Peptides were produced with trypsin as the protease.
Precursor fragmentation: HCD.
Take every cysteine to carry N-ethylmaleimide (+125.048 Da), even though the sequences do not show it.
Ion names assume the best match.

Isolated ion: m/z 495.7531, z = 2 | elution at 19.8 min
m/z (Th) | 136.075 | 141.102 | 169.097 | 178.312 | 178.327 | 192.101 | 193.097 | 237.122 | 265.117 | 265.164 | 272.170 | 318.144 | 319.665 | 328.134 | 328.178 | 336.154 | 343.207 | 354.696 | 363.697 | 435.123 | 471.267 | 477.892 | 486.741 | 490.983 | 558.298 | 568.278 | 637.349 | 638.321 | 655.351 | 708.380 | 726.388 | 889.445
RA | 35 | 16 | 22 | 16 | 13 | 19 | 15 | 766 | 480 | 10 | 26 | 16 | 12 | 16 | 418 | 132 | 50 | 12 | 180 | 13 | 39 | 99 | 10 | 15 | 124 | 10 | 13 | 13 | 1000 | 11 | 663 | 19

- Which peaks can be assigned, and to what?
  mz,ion
272.170,y2 +PR
343.207,y3 +A
471.267,y4 +Q
558.298,y5 +S
655.351,y6 +P
328.178,y6++
726.388,y7 +A
363.697,y7++
889.445,y8 +Y
265.117,b2 +TY
336.154,b3 +A
638.321,y6-NH3
319.665,y6-NH3++
708.380,y7-H2O
318.144,b3-H2O
237.122,a2
486.741,precursor-H2O++
141.102,int(AP-CO)
169.097,int(AP)
136.075,Imm-Y

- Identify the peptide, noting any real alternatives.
  TYAPSQAPR
P(correct): 0.99

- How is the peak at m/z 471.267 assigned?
  The identity of the m/z 471.267 peak is y4: the last 4 residues (QAPR), charge 1+.